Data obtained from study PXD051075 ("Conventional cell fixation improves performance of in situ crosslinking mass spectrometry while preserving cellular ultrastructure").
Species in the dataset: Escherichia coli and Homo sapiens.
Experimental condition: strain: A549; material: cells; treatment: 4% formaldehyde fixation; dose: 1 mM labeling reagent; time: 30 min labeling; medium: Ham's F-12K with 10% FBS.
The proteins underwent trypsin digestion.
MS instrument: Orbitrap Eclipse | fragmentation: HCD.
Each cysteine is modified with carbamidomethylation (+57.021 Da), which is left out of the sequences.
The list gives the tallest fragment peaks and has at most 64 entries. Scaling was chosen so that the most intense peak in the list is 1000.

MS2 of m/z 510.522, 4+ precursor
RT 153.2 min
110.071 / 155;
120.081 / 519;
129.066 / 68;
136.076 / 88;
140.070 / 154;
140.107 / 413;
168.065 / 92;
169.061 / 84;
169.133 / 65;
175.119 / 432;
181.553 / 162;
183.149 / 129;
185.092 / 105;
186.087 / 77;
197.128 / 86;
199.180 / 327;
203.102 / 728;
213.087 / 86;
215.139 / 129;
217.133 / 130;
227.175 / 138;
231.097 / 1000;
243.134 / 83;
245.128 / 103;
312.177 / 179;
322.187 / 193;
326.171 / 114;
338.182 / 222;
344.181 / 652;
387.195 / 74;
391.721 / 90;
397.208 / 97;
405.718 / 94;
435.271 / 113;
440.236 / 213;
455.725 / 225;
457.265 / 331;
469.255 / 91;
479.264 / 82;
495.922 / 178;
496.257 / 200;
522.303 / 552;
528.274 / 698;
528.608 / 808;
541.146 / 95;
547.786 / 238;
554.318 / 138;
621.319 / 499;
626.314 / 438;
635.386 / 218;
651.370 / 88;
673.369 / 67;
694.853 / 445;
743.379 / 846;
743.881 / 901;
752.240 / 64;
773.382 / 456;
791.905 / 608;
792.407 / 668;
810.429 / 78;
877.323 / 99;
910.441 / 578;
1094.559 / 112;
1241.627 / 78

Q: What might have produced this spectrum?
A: TEILPPFFK[+56.0262]HFWQHR (highly likely, 90%)

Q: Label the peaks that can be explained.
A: 110.071: imm. H; 120.081: imm. F; 175.119: y(1); 199.180: int IL-28; 203.102: a(2); 213.087: b(2)-18; 215.139: int EI-28; 217.133: int PF-28; 227.175: int IL; 231.097: b(2); 243.134: int EI; 245.128: int PF; 312.177: y(2); 322.187: int K[+56.0262]H; 326.171: b(3)-18; 344.181: b(3); 387.195: y(5)(2+); 440.236: y(3); 455.725: y(6)(2+); 457.265: b(4); 469.255: int FK[+56.0262]H; 479.264: int FFK[+56.0262]; 495.922: y(10)(3+); 496.257: y(10)(3+) isotope; 528.274: y(11)(3+); 528.608: y(11)(3+) isotope; 547.786: y(7)(2+); 554.318: b(5); 621.319: y(8)(2+); 626.314: y(4); 651.370: b(6); 673.369: int PPFFK[+56.0262]; 694.853: y(9)(2+); 743.379: y(10)(2+); 743.881: y(10)(2+) isotope; 773.382: y(5); 791.905: y(11)(2+); 792.407: y(11)(2+) isotope; 810.429: int PPFFK[+56.0262]H; 910.441: y(6); 1094.559: y(7); 1241.627: y(8)

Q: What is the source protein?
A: Splicing factor 3B subunit 1 (SF3B1, O75533, Homo sapiens), residues 808 to 822.